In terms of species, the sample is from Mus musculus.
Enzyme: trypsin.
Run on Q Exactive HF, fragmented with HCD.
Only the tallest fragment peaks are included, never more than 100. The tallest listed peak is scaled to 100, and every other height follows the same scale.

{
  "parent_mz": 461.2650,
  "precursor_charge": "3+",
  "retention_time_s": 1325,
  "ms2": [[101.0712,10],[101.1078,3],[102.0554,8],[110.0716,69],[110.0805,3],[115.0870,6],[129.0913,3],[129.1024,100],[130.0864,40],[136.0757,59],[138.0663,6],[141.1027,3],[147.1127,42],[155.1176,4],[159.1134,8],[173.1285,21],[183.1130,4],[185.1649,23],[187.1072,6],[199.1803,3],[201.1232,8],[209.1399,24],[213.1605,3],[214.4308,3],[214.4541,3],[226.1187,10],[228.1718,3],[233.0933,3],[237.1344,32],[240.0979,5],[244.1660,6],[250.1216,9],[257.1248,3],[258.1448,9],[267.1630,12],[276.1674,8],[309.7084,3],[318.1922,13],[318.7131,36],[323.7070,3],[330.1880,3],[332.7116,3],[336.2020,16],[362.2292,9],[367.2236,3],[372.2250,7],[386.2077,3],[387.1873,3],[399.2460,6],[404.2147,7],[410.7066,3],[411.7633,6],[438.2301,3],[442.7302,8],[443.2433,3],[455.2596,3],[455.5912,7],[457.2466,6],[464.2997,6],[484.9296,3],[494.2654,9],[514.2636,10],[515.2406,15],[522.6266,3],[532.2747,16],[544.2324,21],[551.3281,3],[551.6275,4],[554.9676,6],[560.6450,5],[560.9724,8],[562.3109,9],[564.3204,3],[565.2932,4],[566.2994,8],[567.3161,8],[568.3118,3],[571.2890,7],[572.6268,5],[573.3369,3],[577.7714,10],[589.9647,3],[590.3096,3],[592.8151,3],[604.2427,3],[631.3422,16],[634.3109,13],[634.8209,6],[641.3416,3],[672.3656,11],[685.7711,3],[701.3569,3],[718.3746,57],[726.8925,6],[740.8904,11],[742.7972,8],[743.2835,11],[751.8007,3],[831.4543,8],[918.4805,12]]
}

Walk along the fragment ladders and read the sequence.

Taking the precursor at m/z 461.2650 with its charge of 3+, we get a neutral mass of 1380.773 Da.

Starting from water plus a proton (19.018), the y series reads from the C-terminus:
y1 147.1127: +128.0949 = K
y3 404.2147: +257.1020 = perhaps A + W, or E + Q (order unknown)
y4 532.2747: +128.0600 = Q
y5 631.3422: +99.0675 = V
y6 718.3746: +87.0324 = S
y7 831.4543: +113.0797 = L/I
y8 918.4805: +87.0262 = S
Final y -> MH+: 463.30 = a gap, left open

Starting from a proton (1.007), the b series reads from the N-terminus:
b2 237.1344: +236.1271 = perhaps H + V (order unknown)
b3 336.2020: +99.0676 = V
b4 464.2997: +128.0977 = K
b5 551.3281: +87.0284 = S

Combined: {236.1271}VKSLSVQ{257.1020}K. These steps give only the mass of each gap. L stands for leucine or isoleucine, which have the same mass.

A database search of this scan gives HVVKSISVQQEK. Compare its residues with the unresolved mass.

236.1271: HV, 236.127 by calculation
257.1020: QE, 257.101 by calculation
Calculated mass 1380.773 Da; observed 1380.773 Da.

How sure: 99%
Peak assignments: y1-H2O = 129.1024, imm(H) = 110.0716, y6 = 718.3746, y1 = 147.1127, y1-NH3 = 130.0864, b2 = 237.1344, a2 = 209.1399, internal SI-CO = 173.1285, b3 = 336.2020, y5 = 631.3422, y4 = 532.2747, y4-NH3 = 515.2406, b3-H2O = 318.1922, b5-H2O²⁺ = 267.1630, y8 = 918.4805, imm(Q) = 101.0712, y4-H2O = 514.2636, y2-H2O = 258.1448, y7 = 831.4543, b5²⁺ = 276.1674, imm(E) = 102.0554, internal SV-CO = 159.1134, internal SI = 201.1232, precursor-NH3³⁺ = 455.5912, y3 = 404.2147, b4 = 464.2997, internal SV = 187.1072, internal SI-H2O = 183.1130, b5 = 551.3281, y6-NH3 = 701.3569, b6²⁺ = 332.7116, internal QQ = 257.1248, b6-H2O²⁺ = 323.7070, precursor-H2O³⁺ = 455.2596, b7-H2O²⁺ = 367.2236, imm(K) = 101.1078, y3-H2O = 386.2077, internal VK = 228.1718, y10²⁺ = 573.3369, y10-H2O²⁺ = 564.3204, y3-NH3 = 387.1873